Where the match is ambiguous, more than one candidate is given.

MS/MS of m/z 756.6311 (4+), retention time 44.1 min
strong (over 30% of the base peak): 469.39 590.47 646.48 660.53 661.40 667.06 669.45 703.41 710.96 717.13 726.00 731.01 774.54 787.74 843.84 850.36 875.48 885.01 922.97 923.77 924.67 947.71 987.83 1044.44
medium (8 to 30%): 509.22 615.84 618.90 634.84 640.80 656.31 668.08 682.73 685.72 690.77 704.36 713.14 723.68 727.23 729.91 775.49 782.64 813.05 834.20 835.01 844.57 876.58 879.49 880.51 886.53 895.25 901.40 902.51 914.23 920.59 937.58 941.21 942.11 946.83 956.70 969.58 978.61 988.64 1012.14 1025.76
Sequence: ALSDHHIYLEGTLLKPNM(ox)VTAGHSC(pam)TK
Probability: 0.65
Peak annotations: {"b8^2+": 469.39, "y4": 509.22, "b10^2+": 590.47, "y5": 646.48, "y12^2+": 667.06, "b12^2+": 669.45, "y6": 703.41, "y6 isotope": 704.36, "b13^2+": 726.00, "y13^2+": 731.01, "b7 or y7": 774.54, "b14^2+": 782.64, "y14^2+": 787.74, "y15^2+": 843.84, "y8": 875.48, "y8 isotope": 876.58, "b16^2+": 895.25, "y17^2+": 922.97, "b8": 937.58, "y18^2+": 987.83, "b18^2+": 1025.76, "y19^2+": 1044.44}

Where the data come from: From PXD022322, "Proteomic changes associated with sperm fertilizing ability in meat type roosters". Derived from Gallus gallus. Recorded for this sample: material: spermatozoa. Proteolysis was carried out with trypsin. The instrument used was LTQ Orbitrap Velos. Fragment masses are of low resolution, good to about 0.5 m/z.